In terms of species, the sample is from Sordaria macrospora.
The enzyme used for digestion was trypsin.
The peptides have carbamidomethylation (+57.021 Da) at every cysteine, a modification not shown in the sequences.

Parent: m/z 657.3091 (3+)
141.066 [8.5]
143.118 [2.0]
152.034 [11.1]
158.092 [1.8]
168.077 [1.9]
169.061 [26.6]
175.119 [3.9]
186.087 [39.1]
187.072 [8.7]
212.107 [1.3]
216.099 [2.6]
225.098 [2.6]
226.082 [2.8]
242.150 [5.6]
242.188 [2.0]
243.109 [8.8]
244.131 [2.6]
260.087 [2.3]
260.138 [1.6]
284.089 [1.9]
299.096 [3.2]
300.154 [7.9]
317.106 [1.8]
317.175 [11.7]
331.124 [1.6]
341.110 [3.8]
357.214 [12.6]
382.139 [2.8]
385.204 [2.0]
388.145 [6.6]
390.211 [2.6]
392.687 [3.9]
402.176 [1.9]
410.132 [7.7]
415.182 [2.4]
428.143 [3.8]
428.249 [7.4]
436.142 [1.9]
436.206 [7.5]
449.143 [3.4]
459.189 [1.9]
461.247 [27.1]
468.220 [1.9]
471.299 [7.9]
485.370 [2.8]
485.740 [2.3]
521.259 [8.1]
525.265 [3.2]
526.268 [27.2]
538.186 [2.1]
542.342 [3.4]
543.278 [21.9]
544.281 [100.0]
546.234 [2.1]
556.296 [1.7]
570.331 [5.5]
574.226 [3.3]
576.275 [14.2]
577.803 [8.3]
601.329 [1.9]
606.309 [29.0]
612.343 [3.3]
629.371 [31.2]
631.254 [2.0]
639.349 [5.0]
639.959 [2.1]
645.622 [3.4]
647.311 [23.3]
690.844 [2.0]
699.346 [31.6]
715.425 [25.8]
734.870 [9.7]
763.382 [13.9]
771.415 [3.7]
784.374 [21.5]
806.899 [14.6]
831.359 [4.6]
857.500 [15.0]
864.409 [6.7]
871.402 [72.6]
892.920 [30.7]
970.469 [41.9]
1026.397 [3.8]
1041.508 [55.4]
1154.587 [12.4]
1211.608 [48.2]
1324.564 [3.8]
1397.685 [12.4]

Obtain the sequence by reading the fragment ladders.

Neutral precursor mass: 1968.905 Da, from m/z 657.3091 at charge 3+.

For the y series, read from the C-terminus and start from water plus a proton (19.018):
y1 175.119: +156.101 = R
y3 390.211: +215.092 = a gap that could be N + T, or Q + S
y4 461.247: +71.036 = A
y5 576.275: +115.028 = D
y6 647.311: +71.036 = A
y7 784.374: +137.063 = H
y8 871.402: +87.028 = S
y9 970.469: +99.067 = V
y10 1041.508: +71.039 = A
y11 1154.587: +113.079 = L/I
y12 1211.608: +57.021 = G
y13 1397.685: +186.077 = W
Subtract the last y ion from the whole peptide (MH+): 572.23 = an unresolved gap

b ladder from the N-terminus, baseline proton = 1.007:
b2 186.087: +185.080 = a gap that could be A + N, or G + Q
b3 243.109: +57.022 = G

Between the cleavages of b 243.109 and y 1397.685, by the precursor mass: 330.13 = an unresolved gap

The steps fix [185.080]G[330.13]WGLAVSHADA[215.092]R, where a mass stands for residues that they leave open. Mass does not tell L from I, so L stands for either.

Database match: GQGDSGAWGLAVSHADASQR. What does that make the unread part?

185.080: GQ, 185.080 by calculation
330.13: DSGA, 330.118 by calculation
215.092: SQ, 215.091 by calculation
Total: 1968.904 Da calculated, 1968.905 Da from the precursor.

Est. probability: 0.99
Interpreted peaks:
- y8, 871.40
- y10, 1041.51
- y12, 1211.61
- y9, 970.47
- b2, 186.09
- y13 2+, 699.35
- y18 2+, 892.92
- y12 2+, 606.31
- y4, 461.25
- b2-NH3, 169.06
- y6, 647.31
- y7, 784.37
- y16 2+, 806.90
- y5, 576.28
- y15 2+, 763.38
- y13, 1397.69
- y11, 1154.59
- y14 2+, 734.87
- b3, 243.11
- int. AD, 187.07
- y11 2+, 577.80
- y10 2+, 521.26
- y8 2+, 436.21
- y17 2+, 864.41
- int. QGDS, 388.15
- int. GLA, 242.15
- y1, 175.12
- y7 2+, 392.69
- b4-NH3, 341.11
- b5-NH3, 428.14
- b3-NH3, 226.08
- y3, 390.21
- int. SQ, 216.10
- b3-H2O, 225.10
- int. GDS, 260.09
- y9 2+, 485.74
- y13-NH3 2+, 690.84
- b2-H2O, 168.08
- int. SGAW, 402.18
- a2, 158.09
- int. DSGA, 331.12